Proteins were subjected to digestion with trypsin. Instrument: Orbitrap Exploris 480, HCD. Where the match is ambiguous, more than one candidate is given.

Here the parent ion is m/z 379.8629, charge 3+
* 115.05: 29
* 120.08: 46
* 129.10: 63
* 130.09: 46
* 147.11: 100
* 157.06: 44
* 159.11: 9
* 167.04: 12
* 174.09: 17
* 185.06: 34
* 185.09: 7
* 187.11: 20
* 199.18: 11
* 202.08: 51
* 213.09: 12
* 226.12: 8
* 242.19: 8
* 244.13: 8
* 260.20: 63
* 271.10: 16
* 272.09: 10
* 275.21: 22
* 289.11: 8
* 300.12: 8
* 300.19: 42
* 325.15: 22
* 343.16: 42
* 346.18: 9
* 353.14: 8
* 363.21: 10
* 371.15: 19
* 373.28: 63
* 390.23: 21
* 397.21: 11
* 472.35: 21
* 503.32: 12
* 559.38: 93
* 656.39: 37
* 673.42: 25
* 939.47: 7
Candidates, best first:
  TPDSSFIDKK | 99%
PTMs: none
Chemical formula: C50H80N12O18
Backbone bonds with an ion: 6 of 9
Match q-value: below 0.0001
Measured neutral mass: 1136.567 Da
Stretches of unproven order: D3-F6
Peak assignments: [(147.11, "y(1)"), (275.21, "y(2)"), (390.23, "y(3)"), (503.32, "y(4)"), (939.47, "y(8)"), (346.18, "y(9)³⁺"), (129.10, "y(1)-H2O"), (130.09, "y(1)-NH3"), (187.11, "y(3)-NH3²⁺"), (120.08, "Imm-F")]